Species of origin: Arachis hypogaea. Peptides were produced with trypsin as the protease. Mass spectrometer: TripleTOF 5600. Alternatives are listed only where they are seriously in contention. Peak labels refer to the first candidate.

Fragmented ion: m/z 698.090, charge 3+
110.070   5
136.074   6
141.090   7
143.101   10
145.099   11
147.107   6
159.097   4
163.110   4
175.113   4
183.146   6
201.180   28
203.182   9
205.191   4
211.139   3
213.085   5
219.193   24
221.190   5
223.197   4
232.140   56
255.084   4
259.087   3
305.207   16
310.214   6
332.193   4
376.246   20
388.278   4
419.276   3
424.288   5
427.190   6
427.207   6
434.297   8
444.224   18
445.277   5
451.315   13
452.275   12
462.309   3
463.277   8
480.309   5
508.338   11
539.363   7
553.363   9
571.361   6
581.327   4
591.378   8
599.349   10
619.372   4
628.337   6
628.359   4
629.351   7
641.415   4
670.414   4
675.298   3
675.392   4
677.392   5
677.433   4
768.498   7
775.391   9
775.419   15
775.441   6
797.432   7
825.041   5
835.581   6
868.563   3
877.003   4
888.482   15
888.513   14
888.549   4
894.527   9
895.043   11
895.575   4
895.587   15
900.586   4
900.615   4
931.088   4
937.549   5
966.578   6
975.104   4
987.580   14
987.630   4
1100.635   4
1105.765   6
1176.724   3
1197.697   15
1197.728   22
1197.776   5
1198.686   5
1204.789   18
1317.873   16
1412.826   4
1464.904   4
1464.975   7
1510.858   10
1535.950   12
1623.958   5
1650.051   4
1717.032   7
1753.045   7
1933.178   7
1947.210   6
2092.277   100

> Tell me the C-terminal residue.
Arginine (R)

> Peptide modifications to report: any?
Yes. To be listed: an iTRAQ 8-plex tag on the N-terminus and an iTRAQ 8-plex tag on K3.

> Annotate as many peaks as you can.
y_2 +GR (232.140), y_4 +PD (444.224), y_6 +AI (628.337), y_7 +F (775.419), y_8 +L (888.482), y_9 +V (987.580), y_10 +I (1100.635), y_11 +P (1197.697), y_11++ (599.349), y_13 +SK[+304.2054] (1717.032), b_1 +[+304.2054]-A (376.246), b_2 +S (463.277), b_3 +K[+304.2054] (895.587), b_5++ +PI (553.363), b_6 +V (1204.789), b_7 +L (1317.873), b_9 +FA (1535.950), b_9++ (768.498), b_10++ +I (825.041), b_12++ +PD (931.088), y_4-NH3 (427.190), b_2-H2O (445.277), parent (2092.277), internal PIV (310.214)

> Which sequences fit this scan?
[+304.2054]-ASK[+304.2054]PIVLFAIPDGR
Certainty: very high, 99%

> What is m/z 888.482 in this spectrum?
That's y_8 at m/z 888.482, in other words the last 8 residues (LFAIPDGR), charge 1+.

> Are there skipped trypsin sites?
None present.

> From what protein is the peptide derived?
glutamate--tRNA ligase (Ahy_A09g045063, A0A445BLF5), residues 1294 to 1307 (not unique: other genes encoding it, 1).

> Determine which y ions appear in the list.
y2, y4, y6, y7, y8, y9, y10, y11 and y13.